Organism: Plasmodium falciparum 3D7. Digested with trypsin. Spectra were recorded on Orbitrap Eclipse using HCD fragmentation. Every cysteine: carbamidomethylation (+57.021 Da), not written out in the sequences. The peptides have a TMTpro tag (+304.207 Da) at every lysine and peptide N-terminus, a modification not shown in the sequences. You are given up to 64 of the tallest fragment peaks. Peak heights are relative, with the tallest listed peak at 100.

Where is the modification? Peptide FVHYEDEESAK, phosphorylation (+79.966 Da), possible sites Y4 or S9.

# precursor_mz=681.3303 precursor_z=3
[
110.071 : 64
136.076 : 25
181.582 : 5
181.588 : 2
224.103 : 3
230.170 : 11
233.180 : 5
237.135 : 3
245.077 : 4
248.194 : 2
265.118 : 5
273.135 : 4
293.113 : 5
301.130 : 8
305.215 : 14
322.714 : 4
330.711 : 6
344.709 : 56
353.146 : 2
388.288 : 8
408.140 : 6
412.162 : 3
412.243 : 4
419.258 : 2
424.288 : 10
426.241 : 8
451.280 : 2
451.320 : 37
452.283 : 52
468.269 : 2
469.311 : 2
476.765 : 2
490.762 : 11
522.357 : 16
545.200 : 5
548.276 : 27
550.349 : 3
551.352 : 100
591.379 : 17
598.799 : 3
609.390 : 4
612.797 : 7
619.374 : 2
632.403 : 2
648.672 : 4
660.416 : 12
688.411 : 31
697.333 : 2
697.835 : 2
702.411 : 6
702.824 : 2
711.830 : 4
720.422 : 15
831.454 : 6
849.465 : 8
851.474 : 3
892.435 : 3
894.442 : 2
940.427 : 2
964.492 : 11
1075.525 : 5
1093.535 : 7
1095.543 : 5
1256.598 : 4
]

b4^2+ at 426.241, b5^2+ at 490.762 and b6^2+ at 548.276 will fit S9 but will not fit Y4. The site of modification is S9; the peptide is FVHYEDEES[Phospho]AK.

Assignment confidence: 0.99
Peak assignments: 451.32 = y1, 522.36 = y2, 452.28 = b1, 551.35 = b2, 688.41 = b3, 344.71 = b3^2+, 851.47 = b4, 426.24 = b4^2+, 490.76 = b5^2+, 1095.54 = b6, 548.28 = b6^2+, 612.80 = b7^2+, 591.38 = y3-98, 720.42 = y4-98, 849.47 = y5-98, 964.49 = y6-98, 1093.54 = y7-98, 1256.60 = y8-98, 697.33 = y9-98^2+, 711.83 = b9-98^2+, 424.29 = a1, 660.42 = a3, 648.67 = parent-98^3+, 237.14 = int(VH), 245.08 = int(ED), 265.12 = int(YE-28), 273.14 = int(HY-28), 293.11 = int(YE), 301.13 = int(HY), 408.14 = int(YED), 545.20 = int(HYED), 110.07 = immonium H, 136.08 = immonium Y, 305.22 = tag ion, 697.84 = y9-98^2+ isotope